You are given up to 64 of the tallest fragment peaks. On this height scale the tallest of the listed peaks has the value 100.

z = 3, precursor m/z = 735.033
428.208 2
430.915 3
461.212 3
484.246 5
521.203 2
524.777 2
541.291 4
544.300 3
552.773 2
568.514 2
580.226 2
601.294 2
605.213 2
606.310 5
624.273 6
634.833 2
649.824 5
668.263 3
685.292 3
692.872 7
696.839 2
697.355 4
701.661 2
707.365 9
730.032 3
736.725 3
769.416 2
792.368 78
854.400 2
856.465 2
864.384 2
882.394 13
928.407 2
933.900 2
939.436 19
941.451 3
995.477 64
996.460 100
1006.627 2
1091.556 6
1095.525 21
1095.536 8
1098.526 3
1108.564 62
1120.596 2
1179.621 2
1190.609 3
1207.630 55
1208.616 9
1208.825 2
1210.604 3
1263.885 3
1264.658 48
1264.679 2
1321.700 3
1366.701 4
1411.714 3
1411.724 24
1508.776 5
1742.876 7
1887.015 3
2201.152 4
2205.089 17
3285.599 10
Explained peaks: 996.460 [y9], 792.368 [y7], 995.477 [b9], 1108.564 [b10], 1207.630 [b11], 1264.658 [b12], 1411.724 [b13], 1095.525 [y10], 939.436 [y8], 882.394 [b8], 1208.616 [y11], 1742.876 [b16], 624.273 [y5], 1508.776 [b14], 697.355 [b13-H2O++], 1190.609 [b11-NH3], 1321.700 [y12], 668.263 [b7], 461.212 [y4], 544.300 [internal SEK(+86.04)L], 864.384 [b8-H2O], 854.400 [a8], 521.203 [b6-H2O]
Candidate: DHGAASEK(+86.04)LIVGFPAYGHTF
Estimated confidence: 0.90
Formula: C102H147N25O30
Calculated monoisotopic mass: 2202.0746 Da
Matched intensity: 78%
Bonds covered: 10 of 19
Neutral mass: 2202.077 Da
Specificity: one end was not made by the enzyme

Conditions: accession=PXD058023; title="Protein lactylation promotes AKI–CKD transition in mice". Material from Mus musculus was analysed. Conditions of this sample: material: kidney. The digestion used trypsin. Run on timsTOF Pro. Processing: isotope clusters collapsed and converted to charge 1; other peaks left as measured.